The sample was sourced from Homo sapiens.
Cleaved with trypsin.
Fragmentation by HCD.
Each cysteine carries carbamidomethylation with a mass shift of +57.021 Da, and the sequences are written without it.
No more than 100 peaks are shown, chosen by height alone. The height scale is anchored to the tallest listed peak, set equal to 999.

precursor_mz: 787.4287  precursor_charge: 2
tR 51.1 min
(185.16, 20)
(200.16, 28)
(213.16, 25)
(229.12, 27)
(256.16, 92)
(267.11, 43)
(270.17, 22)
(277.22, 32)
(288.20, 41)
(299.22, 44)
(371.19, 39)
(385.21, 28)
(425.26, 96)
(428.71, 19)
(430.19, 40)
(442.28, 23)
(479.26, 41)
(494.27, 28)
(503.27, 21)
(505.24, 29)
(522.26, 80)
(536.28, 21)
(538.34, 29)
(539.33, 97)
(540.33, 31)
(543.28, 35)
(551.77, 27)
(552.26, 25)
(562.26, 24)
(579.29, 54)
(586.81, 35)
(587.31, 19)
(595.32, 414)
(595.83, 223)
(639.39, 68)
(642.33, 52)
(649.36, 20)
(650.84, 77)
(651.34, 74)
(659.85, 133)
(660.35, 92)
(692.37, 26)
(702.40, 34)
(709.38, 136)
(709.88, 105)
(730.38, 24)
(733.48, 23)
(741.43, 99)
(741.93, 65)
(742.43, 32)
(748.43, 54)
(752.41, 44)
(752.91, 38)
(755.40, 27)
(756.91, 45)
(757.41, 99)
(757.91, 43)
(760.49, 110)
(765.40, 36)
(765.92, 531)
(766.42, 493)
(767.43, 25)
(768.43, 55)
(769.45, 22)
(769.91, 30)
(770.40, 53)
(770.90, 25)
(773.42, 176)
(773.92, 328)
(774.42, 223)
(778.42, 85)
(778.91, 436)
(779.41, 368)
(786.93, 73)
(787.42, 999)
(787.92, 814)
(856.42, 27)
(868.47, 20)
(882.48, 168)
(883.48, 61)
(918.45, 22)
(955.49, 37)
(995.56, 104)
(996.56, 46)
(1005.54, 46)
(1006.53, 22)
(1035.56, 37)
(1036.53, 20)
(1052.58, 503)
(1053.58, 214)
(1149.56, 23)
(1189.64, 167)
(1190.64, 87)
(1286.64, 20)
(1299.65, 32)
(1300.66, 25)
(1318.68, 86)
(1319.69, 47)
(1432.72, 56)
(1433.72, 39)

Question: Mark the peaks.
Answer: 288.20 (y2) | 425.26 (y3) | 538.34 (y4) | 639.39 (y5) | 768.43 (y6) | 882.48 (y7) | 995.56 (y8) | 1052.58 (y9) | 1189.64 (y10) | 595.32 (y10++) | 1318.68 (y11) | 659.85 (y11++) | 709.38 (y12++) | 256.16 (b2) | 385.21 (b3) | 522.26 (b4) | 579.29 (b5) | 692.37 (b6) | 1286.64 (b11) | 1035.56 (y9-NH3) | 586.81 (y10-NH3++) | 650.84 (y11-H2O++) | 494.27 (a4) | 778.42 (precursor-H2O++) | 778.91 (precursor-NH3++) | 787.42 (precursor++) | 229.12 (int. VE) | 267.11 (int. EH) | 595.83 (y10++ isotope) | 651.34 (y11-H2O++ isotope) | 660.35 (y11++ isotope) | 709.88 (y12++ isotope) | 779.41 (precursor-NH3++ isotope) | 787.92 (precursor++ isotope) | 883.48 (y7 isotope) | 996.56 (y8 isotope) | 1053.58 (y9 isotope) | 1190.64 (y10 isotope) | 1319.69 (y11 isotope)

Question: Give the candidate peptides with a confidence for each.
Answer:
* [Carbamyl]-LVEHGLNETIHIR (prob. 99%)

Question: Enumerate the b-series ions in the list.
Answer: b2, b3, b4, b5, b6 and b11.